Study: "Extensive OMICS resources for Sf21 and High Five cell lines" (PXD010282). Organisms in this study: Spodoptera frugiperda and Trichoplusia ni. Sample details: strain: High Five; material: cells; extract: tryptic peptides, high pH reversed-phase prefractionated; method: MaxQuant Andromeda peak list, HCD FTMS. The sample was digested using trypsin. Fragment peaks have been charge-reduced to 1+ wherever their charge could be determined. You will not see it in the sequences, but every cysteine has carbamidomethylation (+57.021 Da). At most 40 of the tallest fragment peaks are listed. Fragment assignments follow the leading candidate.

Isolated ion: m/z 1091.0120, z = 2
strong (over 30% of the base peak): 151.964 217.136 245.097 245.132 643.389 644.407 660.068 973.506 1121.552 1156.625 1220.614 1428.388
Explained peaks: {"y6": 643.389, "y9 +TND": 973.506, "b2 +ML": 245.132, "a2": 217.136}
ID: MLMDPM[Oxidation]GGIVM[Oxidation]TNDGNAILR, 40%; alternatively MLM[Oxidation]DPMGGIVM[Oxidation]TNDGNAILR, 10%; alternatively MLM[Oxidation]DPM[Oxidation]GGIVMTNDGNAILR, 5%